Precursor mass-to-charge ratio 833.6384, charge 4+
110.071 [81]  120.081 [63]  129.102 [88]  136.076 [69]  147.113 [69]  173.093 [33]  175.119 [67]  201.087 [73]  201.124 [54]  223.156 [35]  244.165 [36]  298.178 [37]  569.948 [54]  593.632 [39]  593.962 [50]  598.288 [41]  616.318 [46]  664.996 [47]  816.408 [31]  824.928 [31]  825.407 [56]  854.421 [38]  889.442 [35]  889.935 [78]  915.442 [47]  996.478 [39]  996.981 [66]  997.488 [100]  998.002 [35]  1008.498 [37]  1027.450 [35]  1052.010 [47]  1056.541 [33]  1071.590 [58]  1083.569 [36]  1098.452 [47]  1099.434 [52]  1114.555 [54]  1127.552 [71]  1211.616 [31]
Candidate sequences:
  HIDIHPEN(+0.98)THILDGNAVDLQAEC(+57.02)DAFEEK, probability 0.55
  HIDIHPENTHILDGNAVDLQAEC(+57.02)DAFEEK with an M+1 precursor, probability 0.05
  anything else, probability 0.40
Observed mass: 3330.524 Da
Peak labels, taking the likeliest candidate:
110.071	imm(H)
120.081	imm(F)
129.102	y1-H2O
147.113	y1
223.156	a2
569.948	b15+++
593.632	b16+++
593.962	b16+++ 13C
598.288	b10++
616.318	b5
664.996	b18+++
854.421	b15++
889.935	b16++
996.981	b18++
997.488	b18++ 13C
1098.452	y9

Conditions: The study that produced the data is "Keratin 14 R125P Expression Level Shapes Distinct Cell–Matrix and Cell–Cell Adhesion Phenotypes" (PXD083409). In terms of species, the sample is from Homo sapiens. Experimental condition: material: integrin adhesion complexes from keratinocytes; time: 72 h culture; extract: DTBP-crosslinked integrin adhesion complex isolation, in-gel trypsin digestion. The protease used was trypsin. The measurements were made on Q Exactive HF.